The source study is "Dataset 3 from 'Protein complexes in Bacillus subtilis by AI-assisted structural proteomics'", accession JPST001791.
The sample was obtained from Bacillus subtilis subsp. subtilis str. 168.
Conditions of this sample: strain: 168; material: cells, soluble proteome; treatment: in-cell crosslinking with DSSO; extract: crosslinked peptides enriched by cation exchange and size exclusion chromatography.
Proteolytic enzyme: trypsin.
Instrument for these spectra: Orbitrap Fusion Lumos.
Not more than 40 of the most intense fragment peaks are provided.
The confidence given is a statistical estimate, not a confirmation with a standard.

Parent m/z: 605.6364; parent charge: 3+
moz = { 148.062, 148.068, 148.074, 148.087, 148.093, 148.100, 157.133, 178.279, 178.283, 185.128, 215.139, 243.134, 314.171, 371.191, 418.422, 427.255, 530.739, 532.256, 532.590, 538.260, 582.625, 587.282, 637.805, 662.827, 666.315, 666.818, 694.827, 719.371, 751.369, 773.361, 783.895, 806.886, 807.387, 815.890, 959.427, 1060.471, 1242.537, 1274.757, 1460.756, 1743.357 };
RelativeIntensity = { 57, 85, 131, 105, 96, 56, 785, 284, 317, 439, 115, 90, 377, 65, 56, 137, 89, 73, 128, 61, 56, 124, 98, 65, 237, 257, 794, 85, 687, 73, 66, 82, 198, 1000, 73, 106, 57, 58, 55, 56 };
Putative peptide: AIELGGTITGEHGVGEM[Oxidation]K (prob. 99%)
Modified residues: oxidation on M17
Molecular formula: C76H127N21O28S
Theoretical neutral mass: 1813.8880 Da
Share of listed intensity explained: 74%
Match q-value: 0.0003
Protein: Glycolate oxidase subunit GlcD (glcD, P94535)
Taxon: Bacillus subtilis
Measured neutral mass: 1813.887 Da
What each peak is: 157.133 (a(2)); 185.128 (b(2)); 215.139 (internal TI); 243.134 (internal IE); 314.171 (b(3)); 427.255 (b(4)); 530.739 (y(10)²⁺); 587.282 (y(11)²⁺); 637.805 (y(12)²⁺); 662.827 (y(14)-CH4SO²⁺); 666.315 (y(13)²⁺); 666.818 (y(13)²⁺ M+1); 694.827 (y(14)²⁺); 719.371 (y(15)-CH4SO²⁺); 751.369 (y(15)²⁺); 773.361 (y(7)); 783.895 (y(16)-CH4SO²⁺); 806.886 (y(16)-H2O²⁺); 815.890 (y(16)²⁺); 959.427 (y(9)); 1060.471 (y(10))